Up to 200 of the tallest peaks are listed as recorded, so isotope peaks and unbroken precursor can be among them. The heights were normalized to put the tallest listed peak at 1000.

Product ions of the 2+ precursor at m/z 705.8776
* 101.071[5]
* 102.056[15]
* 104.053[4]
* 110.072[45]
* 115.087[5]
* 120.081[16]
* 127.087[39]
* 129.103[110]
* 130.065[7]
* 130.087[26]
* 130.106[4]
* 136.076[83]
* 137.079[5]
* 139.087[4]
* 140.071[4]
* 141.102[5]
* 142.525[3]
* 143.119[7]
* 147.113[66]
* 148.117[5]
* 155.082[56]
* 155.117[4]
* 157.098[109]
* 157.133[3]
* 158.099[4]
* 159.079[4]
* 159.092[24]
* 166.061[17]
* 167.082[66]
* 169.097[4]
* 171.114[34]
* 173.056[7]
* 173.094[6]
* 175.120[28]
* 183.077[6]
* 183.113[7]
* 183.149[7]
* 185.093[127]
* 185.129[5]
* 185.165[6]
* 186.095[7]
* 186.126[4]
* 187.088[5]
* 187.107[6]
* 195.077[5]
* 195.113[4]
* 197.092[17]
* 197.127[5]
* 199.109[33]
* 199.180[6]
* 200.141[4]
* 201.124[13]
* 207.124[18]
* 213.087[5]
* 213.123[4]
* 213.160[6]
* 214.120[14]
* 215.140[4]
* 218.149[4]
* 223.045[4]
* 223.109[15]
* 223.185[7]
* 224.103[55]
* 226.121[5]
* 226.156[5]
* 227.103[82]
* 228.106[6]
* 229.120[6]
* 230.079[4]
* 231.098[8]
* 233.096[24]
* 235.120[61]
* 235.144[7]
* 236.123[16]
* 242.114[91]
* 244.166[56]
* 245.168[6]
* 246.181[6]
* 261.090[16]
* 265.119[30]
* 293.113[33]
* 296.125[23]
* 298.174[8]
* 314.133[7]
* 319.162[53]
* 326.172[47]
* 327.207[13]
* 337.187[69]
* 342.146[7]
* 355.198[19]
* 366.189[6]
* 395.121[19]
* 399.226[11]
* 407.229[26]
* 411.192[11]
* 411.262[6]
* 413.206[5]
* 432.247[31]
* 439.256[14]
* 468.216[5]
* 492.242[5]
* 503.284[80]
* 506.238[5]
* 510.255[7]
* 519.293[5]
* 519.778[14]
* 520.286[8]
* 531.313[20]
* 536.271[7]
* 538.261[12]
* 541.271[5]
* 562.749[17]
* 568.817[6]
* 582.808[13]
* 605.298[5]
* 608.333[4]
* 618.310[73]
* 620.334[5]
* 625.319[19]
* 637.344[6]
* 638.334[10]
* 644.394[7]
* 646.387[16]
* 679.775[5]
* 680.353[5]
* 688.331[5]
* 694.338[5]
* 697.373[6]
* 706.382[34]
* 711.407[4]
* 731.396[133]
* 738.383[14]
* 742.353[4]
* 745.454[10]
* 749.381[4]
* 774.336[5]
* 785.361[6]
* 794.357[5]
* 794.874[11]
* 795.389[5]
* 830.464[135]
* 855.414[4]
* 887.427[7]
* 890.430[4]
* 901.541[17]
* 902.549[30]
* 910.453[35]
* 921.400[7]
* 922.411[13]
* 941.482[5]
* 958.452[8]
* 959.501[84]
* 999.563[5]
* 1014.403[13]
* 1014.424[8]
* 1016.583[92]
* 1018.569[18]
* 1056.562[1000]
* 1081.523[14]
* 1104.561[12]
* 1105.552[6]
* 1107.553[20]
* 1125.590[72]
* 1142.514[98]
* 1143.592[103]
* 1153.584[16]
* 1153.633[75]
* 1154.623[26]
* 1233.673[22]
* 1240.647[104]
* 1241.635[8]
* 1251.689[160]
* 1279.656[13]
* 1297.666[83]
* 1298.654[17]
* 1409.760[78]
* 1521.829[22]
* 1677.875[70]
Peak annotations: y(10)+ (1056.562), y(8)+ (830.464), y(7)+ (731.396), int(PS) (185.093), y(1)-H2O+ (129.103), int(PS-CO) (157.098), y(12)+ (1240.647), y(11)+ (1143.592), int(GPS) (242.114), y(9)+ (959.501), y(13)+ (1297.666), int(PE) (227.103), y(5)+ (503.284), y(6)+ (618.310), y(11)-H2O+ (1125.590), b(4)-H2O+ (337.187), int(PS-H2O) (167.082), y(1)+ (147.113), int(GP) (155.082), int(GPS-H2O) (224.103), y(3)+ (319.162), int(PEV) (326.172), int(GP-CO) (127.087), b(2)+ (171.114), int(PE-CO) (199.109), y(4)+ (432.247), y(1)-NH3+ (130.087), int(SPE-H2O) (296.125), b(4)+ (355.198), int(PEVIDA) (625.319), E immonium (102.056), y(10)-H2O++ (519.778), int(PEVI) (439.256), y(13)-H2O+ (1279.656), int(EV-CO) (201.124), int(VIDA) (399.226), int(PSPE) (411.192), int(SPE) (314.133), a(2)+ (143.119), int(GD) (173.056), int(PSPEV) (510.255), int(PS) 13C (186.095), int(VI-CO) (185.165), int(PE) 13C (228.106), int(VI) (213.160), int(EV) (229.120), y(1)+ 13C (148.117), int(AL) (185.129), int(SPEV) (413.206), int(PS-CO) 13C (158.099), y(1)-H2O+ 13C (130.106), int(AL-CO) (157.133)
Potential peptides:
1) IGPSPEVIDALGDK [99%]
Calculated monoisotopic mass: 1409.7402 Da
Precursor error: +0.3 ppm
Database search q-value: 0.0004
Protein: Pyruvate carboxylase (SMACR_05967, A0A8S8ZUM7)
Protein positions: 126-139
Measured neutral mass: 1409.741 Da

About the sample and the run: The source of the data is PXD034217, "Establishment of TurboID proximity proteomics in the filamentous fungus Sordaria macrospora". The specimen is from Sordaria macrospora. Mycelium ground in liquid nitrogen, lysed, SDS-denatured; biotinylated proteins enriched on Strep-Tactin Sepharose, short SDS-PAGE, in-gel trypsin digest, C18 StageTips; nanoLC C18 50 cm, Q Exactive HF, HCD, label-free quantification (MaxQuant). Conditions of this sample: material: mycelium; medium: Sordaria Westergaard's medium with 50 nM biotin and 40 mg/L arginine; time: 4 days growth; treatment: biotin boost 10 µM, 30 min; extract: biotin affinity purification (Strep-Tactin). Protease used: trypsin. Note that the instrument was Q Exactive HF. Where isotope peaks gave a fragment's charge, it was converted to its singly charged m/z.